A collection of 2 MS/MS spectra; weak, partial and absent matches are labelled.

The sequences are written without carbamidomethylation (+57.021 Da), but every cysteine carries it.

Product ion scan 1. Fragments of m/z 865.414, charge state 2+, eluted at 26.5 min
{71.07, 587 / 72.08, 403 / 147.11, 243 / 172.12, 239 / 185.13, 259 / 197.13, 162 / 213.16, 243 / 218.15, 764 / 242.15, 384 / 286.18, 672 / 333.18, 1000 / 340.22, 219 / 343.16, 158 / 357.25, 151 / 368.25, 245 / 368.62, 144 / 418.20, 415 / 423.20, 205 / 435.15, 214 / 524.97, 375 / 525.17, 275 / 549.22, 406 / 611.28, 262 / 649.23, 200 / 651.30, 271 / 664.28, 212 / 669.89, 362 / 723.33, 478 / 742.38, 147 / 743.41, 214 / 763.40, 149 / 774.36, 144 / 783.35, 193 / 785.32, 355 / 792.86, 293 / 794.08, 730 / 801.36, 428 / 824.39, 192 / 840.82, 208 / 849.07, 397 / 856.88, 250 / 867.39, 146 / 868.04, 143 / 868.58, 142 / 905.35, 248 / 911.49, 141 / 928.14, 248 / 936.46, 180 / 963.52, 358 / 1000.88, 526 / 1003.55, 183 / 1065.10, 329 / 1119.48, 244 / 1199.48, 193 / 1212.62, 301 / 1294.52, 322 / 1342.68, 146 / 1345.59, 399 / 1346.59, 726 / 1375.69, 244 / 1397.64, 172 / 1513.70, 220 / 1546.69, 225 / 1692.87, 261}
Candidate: unassigned

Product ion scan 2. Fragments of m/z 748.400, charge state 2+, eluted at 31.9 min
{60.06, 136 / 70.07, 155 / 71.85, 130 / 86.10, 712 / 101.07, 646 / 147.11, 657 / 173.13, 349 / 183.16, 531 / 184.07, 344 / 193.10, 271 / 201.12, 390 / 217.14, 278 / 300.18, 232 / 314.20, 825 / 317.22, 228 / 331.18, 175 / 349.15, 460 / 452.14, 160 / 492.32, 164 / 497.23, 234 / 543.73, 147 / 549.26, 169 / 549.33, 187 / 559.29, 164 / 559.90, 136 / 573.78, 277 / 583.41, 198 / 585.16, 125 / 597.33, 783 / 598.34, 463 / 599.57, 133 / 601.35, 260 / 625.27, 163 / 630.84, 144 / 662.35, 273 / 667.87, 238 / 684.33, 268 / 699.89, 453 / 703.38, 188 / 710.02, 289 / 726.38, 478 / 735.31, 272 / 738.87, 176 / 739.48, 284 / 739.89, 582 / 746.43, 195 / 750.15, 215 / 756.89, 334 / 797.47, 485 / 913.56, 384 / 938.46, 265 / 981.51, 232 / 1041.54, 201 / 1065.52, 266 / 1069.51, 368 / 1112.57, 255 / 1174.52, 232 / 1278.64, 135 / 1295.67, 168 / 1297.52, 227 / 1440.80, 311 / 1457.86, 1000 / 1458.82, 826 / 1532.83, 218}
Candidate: TVLIMELINNVAK with a calcium ion in place of two protons (+37.947 Da); the site is not settled (prob. 90%)
Assignments:
86.10 → immonium L/I
147.11 → y1
173.13 → a2
201.12 → b2
314.20 → b3
317.22 → y3
739.89 → precursor-NH3(2+)
938.46 → y8
1065.52 → b9
1069.51 → y9
1278.64 → b11
1295.67 → y11

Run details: Protease for the digest: trypsin. The experiment used CID for fragmentation.